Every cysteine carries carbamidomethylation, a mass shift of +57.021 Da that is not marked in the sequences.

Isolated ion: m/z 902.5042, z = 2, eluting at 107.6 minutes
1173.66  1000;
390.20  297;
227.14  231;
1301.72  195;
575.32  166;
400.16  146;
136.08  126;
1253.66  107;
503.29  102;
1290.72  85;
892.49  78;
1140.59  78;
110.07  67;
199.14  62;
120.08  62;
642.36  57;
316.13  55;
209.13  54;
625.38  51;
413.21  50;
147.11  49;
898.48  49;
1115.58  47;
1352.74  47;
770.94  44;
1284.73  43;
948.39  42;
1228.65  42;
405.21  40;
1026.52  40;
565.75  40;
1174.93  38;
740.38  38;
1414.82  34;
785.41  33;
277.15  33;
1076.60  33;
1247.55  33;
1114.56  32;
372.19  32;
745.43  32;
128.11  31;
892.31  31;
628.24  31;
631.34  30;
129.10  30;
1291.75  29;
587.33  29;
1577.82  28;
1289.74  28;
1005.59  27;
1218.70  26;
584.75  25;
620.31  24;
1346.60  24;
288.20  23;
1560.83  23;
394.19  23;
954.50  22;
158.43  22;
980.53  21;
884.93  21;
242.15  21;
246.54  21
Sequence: [Acetyl]-LAYLQPALFSGLAELR
P(correct): 0.99
Other contenders: n/a
Chemical formula: C85H134N20O23
Calculated monoisotopic mass: 1802.9931 Da
Explained intensity: 59%
Bond coverage: 9 of 15
Source protein: Insulin-like growth factor-binding protein complex acid labile subunit (IGFALS, P35858)
Protein positions: 206-221
Protein's organism: Homo sapiens
Order not shown by the fragments: L1-A2, S10-E14, L15-R16
Matched peaks:
288.20: y(2)
745.43: y(7)
892.49: y(8)
1005.59: y(9)
1076.60: y(10)
1173.66: y(11)
587.33: y(11)(2+)
1301.72: y(12)
1414.82: y(13)
227.14: b(2)
390.20: b(3)
503.29: b(4)
631.34: b(5)
642.36: y(12)-18(2+)
1560.83: y(14)-17
209.13: b(2)-18
372.19: b(3)-18
128.11: a(1)
199.14: a(2)
242.15: internal LQ
277.15: internal YL
405.21: internal YLQ
120.08: immonium F
136.08: immonium Y

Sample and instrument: Taxonomy: Homo sapiens. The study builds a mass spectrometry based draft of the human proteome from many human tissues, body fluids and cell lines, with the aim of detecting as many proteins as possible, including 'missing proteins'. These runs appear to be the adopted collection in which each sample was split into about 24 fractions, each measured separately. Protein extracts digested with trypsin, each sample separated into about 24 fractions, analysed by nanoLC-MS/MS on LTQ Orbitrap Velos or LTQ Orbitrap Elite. Enzymatic digestion was performed using trypsin. Fragmented by HCD.